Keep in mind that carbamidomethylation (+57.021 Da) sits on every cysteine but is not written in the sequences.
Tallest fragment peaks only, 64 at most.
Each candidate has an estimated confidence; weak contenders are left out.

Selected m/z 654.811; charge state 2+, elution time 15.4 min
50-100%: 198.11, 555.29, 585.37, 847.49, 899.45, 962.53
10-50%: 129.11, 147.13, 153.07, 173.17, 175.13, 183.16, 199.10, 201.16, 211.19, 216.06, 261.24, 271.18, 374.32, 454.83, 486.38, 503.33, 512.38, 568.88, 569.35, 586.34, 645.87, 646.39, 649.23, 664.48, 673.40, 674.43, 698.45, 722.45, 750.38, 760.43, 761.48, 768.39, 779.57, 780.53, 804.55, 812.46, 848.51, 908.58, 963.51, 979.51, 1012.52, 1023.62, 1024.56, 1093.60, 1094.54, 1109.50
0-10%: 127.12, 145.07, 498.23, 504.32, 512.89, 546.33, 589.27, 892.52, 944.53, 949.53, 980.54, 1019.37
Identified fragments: y1 +K at 147.13; y2 +N at 261.24; y3 +L at 374.32; y4 +E at 503.33; y6 +GL at 673.40; y7 +S at 760.43; y8 +S at 847.49; y9 +D at 962.53; y10 +M at 1093.60; b2 +GS at 145.07; b3 +A at 216.06; y1-H2O at 129.11; y9-H2O at 944.53; b2-H2O at 127.12; b3-H2O at 198.11; precursor-H2O++ at 645.87; y6 isotope at 674.43; y7 isotope at 761.48; y8 isotope at 848.51; y9 isotope at 963.51; y10 isotope at 1094.54
Top candidate: GSAMDSSGLELNK
Est. probability: 0.99
Other candidates: none
Modifications: none
Elemental formula: C52H89N15O22S
Monoisotopic mass: 1307.6027 Da
Share of listed intensity explained: 40%
Backbone bonds with an ion: 10 of 12
Taxon: Nitrosopumilus maritimus
Residues the ladder does not order: G1-S2, G8-L9

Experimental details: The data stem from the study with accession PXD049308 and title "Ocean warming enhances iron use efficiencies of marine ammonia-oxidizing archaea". The analysed material came from Nitrosopumilus maritimus SCM1. Sample details: strain: SCM1; material: whole cells; medium: trace metal clean medium with 1 mM ammonia. Peptides were produced with trypsin as the protease. Source instrument: Orbitrap Fusion. Fragment tolerance: 0.5 m/z.